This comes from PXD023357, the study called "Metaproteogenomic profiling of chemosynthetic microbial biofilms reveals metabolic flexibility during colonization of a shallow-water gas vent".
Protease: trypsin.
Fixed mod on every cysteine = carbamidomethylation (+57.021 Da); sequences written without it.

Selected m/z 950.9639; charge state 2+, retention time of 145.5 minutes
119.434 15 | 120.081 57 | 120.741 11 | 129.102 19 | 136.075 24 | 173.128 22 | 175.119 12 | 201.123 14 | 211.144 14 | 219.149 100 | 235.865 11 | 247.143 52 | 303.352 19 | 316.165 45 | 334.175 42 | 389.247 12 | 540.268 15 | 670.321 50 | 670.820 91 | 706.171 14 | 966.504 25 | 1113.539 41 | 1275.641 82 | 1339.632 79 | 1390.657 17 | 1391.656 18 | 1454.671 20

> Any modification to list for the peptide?
Yes, it bears oxidation on M8.

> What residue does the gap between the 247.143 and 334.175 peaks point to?
The gap equals 87.032 and corresponds to serine (S), which has a residue mass of 87.032.

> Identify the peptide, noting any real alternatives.
FVSIDPEM[+15.9949]GMFLELTR
Confidence in the match: good

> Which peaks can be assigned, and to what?
- y1 +R, 175.119
- y3 +LT, 389.247
- y8, 966.504
- y9 +M[+15.9949], 1113.539
- y11 +PE, 1339.632
- y11 2+, 670.321
- y12 +D, 1454.671
- b2 +FV, 247.143
- b3 +S, 334.175
- y11-CH4SO, 1275.641
- y12-CH4SO, 1390.657
- b3-H2O, 316.165
- a2, 219.149
- internal SI-CO, 173.128
- internal SI, 201.123
- imm. F, 120.081
- y12-CH4SO isotope, 1391.656

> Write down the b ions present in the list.
b2 and b3.